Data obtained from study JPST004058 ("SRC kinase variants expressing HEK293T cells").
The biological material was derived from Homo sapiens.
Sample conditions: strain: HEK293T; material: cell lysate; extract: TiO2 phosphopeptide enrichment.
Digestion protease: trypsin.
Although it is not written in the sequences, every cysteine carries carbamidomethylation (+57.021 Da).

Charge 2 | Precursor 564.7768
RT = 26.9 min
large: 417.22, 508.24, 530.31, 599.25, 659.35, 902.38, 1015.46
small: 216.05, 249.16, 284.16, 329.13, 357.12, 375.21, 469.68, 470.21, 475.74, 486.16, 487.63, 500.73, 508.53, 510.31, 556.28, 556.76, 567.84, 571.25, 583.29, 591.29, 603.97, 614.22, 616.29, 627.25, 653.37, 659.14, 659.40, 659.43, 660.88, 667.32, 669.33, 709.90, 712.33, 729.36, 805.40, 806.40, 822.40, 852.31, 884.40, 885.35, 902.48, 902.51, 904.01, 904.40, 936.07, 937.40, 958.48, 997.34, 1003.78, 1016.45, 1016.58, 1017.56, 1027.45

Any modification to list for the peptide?
Yes, record phosphorylation on Y3.

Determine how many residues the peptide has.
Length: 8 residues.

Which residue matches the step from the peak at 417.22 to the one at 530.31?
The spacing of 113.09 matches leucine or isoleucine (L/I), whose residue mass is 113.08.

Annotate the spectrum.
y(3) +QNR 417.22 | y(4) +I 530.31 | y(5) +E 659.35 | y(6) +Y[+79.9663] 902.38 | y(7) +L 1015.46 | y(7)^2 508.24 | b(3) +LLY[+79.9663] 470.21 | b(4) +E 599.25 | b(5) +I 712.33 | y(6)-17 885.35 | b(7)-17 937.40 | internal LY[+79.9663]-28 329.13 | internal LY[+79.9663] 357.12 | internal LY[+79.9663]E 486.16 | internal Y[+79.9663]EIQ 614.22

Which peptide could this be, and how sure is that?
LLY[+79.9663]EIQNR 99%

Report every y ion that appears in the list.
y3, y4, y5, y6 and y7.